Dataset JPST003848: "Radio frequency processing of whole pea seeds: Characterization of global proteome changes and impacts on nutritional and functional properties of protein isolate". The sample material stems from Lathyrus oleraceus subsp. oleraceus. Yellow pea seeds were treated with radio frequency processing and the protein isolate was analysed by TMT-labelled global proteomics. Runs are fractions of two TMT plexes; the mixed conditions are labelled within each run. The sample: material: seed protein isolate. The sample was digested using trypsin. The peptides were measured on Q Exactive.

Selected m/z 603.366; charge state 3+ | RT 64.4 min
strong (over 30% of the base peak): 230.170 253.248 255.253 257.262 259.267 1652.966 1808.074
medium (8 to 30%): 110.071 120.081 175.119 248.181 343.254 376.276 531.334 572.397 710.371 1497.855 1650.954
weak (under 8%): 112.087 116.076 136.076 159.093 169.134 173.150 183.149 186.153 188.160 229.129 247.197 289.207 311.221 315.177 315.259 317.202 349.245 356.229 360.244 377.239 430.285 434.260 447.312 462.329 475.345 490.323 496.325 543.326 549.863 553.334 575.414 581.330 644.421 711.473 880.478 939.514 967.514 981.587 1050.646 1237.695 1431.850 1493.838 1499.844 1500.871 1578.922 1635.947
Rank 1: [TMT6plex]-FGFELGSLRPVK[TMT6plex]
Reliability: near certain
Not ruled out: n/a
Modifications: a TMT 6/10/11-plex tag on the N-terminus and a TMT 6/10/11-plex tag on K12 | Molecular formula: C80[13C]8H140N18[15N]2O20 | Calculated monoisotopic mass: 1807.0762 Da | Matched intensity: 29% | Cleavages seen: 9 of 11 | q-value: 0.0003 | Observed mass: 1807.076 Da | Stretches of unproven order: L5-G6, L8-R9
Fragment matches: imm R-NH3 = 112.09; imm F = 120.08; whole tag = 230.17; a1 = 349.25; y1 = 376.28; b1 = 377.24; b2 = 434.26; y2 = 475.35; y8^2 = 549.86; a3 = 553.33; y3 = 572.40; b3 = 581.33; b4 = 710.37; y4-NH3 = 711.47; b6 = 880.48; a7 = 939.51; b7 = 967.51; y11 = 1431.85; precursor = 1808.07